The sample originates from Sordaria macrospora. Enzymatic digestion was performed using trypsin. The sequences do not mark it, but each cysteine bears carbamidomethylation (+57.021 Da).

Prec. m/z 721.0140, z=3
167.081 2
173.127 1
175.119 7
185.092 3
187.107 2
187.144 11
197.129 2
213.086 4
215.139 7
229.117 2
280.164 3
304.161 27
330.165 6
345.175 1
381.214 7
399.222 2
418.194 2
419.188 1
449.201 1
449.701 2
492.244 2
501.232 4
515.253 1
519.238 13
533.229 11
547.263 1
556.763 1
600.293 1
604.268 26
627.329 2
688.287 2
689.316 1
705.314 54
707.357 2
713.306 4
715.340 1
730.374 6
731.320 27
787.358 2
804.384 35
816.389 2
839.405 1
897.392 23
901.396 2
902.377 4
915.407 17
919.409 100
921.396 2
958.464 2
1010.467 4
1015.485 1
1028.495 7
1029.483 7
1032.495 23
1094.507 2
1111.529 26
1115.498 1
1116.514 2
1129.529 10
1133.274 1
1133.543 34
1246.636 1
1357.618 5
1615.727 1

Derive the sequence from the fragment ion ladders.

The precursor m/z of 721.0140 at charge 3+ translates to a neutral mass of 2160.020 Da.

y series, read from the C-terminus, beginning at water plus a proton (19.018):
y1 175.119: +156.101 = R
y2 304.161: +129.042 = E
y3 419.188: +115.027 = D
y4 533.229: +114.041 = N
y5 604.268: +71.039 = A
y6 705.314: +101.046 = T
y7 804.384: +99.070 = V
y8 919.409: +115.025 = D
y9 1032.495: +113.086 = L/I
y10 1133.543: +101.048 = T
y11 1246.636: +113.093 = L/I
Whole peptide (MH+) minus the last y ion: 914.39 = an unassigned stretch

Beginning at a proton (1.007), read the b ions from the N-terminus:
b ion 418.194: +417.187 = an unassigned stretch
b ion 519.238: +101.044 = T
b ion 731.320: +212.082 = a gap that may be D + P (this step gives no order)
b ion 915.407: +184.087 = a gap that may be P + S (this step gives no order)
b ion 1028.495: +113.088 = L/I
b ion 1129.529: +101.034 = T

Combined: (417.187 Da)T(212.082 Da)(184.087 Da)LTLDVTANDER. These steps give only the mass of each gap. Any L could be I.

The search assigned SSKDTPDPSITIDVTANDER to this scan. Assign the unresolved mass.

- SSKD: calculated 417.186, observed 417.187
- PD: calculated 212.080, observed 212.082
- PS: calculated 184.085, observed 184.087
Total: 2160.018 Da calculated, 2160.020 Da from the precursor.

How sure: confident
Marked peaks: 167.081 [internal-PS-H2O]; 175.119 [y1]; 185.092 [internal-PS]; 187.144 [internal-IT-CO]; 197.129 [internal-IT-H2O]; 213.086 [internal-PD]; 215.139 [internal-IT]; 229.117 [internal-ID]; 304.161 [y2]; 330.165 [internal-TID]; 345.175 [internal-KDT]; 399.222 [internal-PSIT]; 418.194 [b4]; 419.188 [y3]; 449.201 [b9-H2O++]; 501.232 [b5-H2O]; 519.238 [b5]; 533.229 [y4]; 556.763 [b11-NH3++]; 604.268 [y5]; 688.287 [y6-NH3]; 705.314 [y6]; 713.306 [b7-H2O]; 715.340 [p-NH3+++]; 731.320 [b7]; 787.358 [y7-NH3]; 804.384 [y7]; 897.392 [b9-H2O]; 901.396 [y8-H2O]; 902.377 [y8-NH3]; 915.407 [b9]; 919.409 [y8]; 1010.467 [b10-H2O]; 1028.495 [b10]; 1032.495 [y9]; 1111.529 [b11-H2O]; 1116.514 [y10-NH3]; 1129.529 [b11]; 1133.543 [y10]; 1246.636 [y11]